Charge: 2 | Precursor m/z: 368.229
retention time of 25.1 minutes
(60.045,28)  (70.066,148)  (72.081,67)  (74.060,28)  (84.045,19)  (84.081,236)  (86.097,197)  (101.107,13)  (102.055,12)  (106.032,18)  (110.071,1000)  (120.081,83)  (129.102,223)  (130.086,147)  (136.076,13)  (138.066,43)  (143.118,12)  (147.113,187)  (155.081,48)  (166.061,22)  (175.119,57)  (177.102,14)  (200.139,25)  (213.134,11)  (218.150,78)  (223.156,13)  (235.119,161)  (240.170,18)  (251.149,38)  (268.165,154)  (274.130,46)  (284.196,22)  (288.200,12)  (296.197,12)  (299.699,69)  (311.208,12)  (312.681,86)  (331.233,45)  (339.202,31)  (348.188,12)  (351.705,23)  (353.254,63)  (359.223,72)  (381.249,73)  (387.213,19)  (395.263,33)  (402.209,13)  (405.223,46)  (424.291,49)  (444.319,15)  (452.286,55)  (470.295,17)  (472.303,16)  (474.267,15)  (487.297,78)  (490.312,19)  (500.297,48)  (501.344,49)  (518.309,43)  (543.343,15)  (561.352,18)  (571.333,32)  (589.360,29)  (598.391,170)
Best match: HPGLLAK
Confidence: secure, 99%
Other candidates: none
Modifications: none
Molecular formula: C34H58N10O8
Calculated mass: 734.4439 Da
Share of listed intensity explained: 77%
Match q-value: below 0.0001
Residues the ladder does not order: none
Annotation:
110.071,immonium H
84.081,immonium K-NH3
129.102,y1-H2O
86.097,immonium L/I
147.113,y1
598.391,y6
235.119,b2
268.165,internal-PGL
70.066,immonium P
130.086,y1-NH3
218.150,y2
381.249,internal-PGLL
359.223,prec-H2O²⁺
299.699,y6²⁺
452.286,internal-PGLLA
501.344,y5
500.297,b5-H2O
155.081,internal-PG
274.130,b3-H2O
405.223,b4
331.233,y3
518.309,b5
571.333,b6-H2O
200.139,y2-H2O
284.196,internal-GLL
387.213,b4-H2O
490.312,a5
444.319,y4
101.107,immonium K

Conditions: This one is from Amycolatopsis mediterranei S699. Recorded for this sample: material: cells. Protease for the digest: trypsin. The instrument used was Q Exactive.